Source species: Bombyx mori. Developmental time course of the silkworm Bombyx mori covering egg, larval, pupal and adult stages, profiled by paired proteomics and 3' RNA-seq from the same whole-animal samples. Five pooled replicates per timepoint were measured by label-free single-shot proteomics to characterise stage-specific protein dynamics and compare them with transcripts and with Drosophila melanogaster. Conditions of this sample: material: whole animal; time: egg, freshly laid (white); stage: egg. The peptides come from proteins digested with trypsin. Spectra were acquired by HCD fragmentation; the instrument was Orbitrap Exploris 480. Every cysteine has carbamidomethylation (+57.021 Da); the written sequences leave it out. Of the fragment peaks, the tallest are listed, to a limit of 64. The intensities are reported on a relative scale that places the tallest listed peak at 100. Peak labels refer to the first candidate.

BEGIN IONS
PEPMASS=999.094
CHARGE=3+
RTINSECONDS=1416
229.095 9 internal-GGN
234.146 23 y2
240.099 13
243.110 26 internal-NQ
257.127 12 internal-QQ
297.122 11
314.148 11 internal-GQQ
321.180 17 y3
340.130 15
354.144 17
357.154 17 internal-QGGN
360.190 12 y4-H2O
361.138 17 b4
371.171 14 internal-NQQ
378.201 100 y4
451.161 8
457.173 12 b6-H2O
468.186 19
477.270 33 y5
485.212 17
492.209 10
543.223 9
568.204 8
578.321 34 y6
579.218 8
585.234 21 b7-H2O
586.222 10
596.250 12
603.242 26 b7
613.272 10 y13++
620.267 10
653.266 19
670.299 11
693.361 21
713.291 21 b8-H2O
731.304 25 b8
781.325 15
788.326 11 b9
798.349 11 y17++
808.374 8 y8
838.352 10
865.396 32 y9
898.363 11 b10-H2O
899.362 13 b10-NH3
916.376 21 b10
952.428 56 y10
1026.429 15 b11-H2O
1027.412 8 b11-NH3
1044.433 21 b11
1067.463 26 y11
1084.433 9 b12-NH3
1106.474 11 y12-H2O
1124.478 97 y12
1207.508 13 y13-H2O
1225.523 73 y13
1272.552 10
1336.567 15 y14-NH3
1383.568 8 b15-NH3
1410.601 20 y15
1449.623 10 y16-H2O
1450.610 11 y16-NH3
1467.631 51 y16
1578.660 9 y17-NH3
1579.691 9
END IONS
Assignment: TSGN(deam)GGQQGQQGGNQQGGQTGDSGDDTVGSSK
Match probability: 0.95
Alternative assignments: n/a
Formula: C112H179N41O56
Calculated mass: 2994.2419 Da
Explained intensity: 79%
Cleavages seen: 20 of 31
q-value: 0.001
Precursor neutral mass: 2994.260 Da